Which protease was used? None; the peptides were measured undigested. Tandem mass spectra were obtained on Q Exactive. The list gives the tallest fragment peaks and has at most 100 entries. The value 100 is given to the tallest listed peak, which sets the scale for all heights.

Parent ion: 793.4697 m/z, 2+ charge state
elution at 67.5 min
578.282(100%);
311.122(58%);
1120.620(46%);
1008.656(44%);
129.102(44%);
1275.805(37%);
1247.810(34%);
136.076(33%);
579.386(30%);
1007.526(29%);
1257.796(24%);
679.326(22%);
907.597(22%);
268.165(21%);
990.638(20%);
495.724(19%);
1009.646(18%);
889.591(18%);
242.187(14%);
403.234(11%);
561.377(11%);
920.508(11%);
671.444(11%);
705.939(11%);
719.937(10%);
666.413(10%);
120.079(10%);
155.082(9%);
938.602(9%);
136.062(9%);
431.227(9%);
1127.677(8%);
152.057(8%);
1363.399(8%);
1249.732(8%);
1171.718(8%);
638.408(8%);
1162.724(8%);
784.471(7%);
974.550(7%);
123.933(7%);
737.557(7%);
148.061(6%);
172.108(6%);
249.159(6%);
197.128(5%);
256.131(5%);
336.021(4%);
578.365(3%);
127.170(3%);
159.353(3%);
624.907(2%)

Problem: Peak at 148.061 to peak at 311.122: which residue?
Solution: A difference of 163.061 is observed; it matches tyrosine (Y), residue mass 163.063.

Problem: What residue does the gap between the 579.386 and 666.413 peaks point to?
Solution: Taking the difference yields 87.027, in agreement with serine (S), residue mass 87.032.

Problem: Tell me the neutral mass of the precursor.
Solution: Mass (neutral) 1584.925 Da, computed as (m/z − 1.00728) × 2.

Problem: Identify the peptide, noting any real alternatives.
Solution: (-17.03)-QILKLSKLTPGLYE
Estimated probability: 99%

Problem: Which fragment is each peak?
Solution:
ion	m/z
y1	148.061
y2	311.122
y5	578.282
y6	679.326
y8	920.508
y9	1007.526
y10	1120.620
b5	579.386
b6	666.413
b8	907.597
b9	1008.656
b11	1162.724
b12	1275.805
b12^2	638.408
b13^2	719.937
b5-H2O	561.377
b8-H2O	889.591
b9-H2O	990.638
b12-H2O	1257.796
a2	197.128
a12	1247.810
prec-H2O^2	784.471
internal PG	155.082
internal LK	242.187
internal TPG	256.131
internal PGL	268.165
internal PGLY	431.227
immonium Y	136.076

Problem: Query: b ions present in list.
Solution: b5, b6, b8, b9, b11, b12 and b13.

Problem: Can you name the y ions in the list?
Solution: y1, y2, y5, y6, y8, y9 and y10.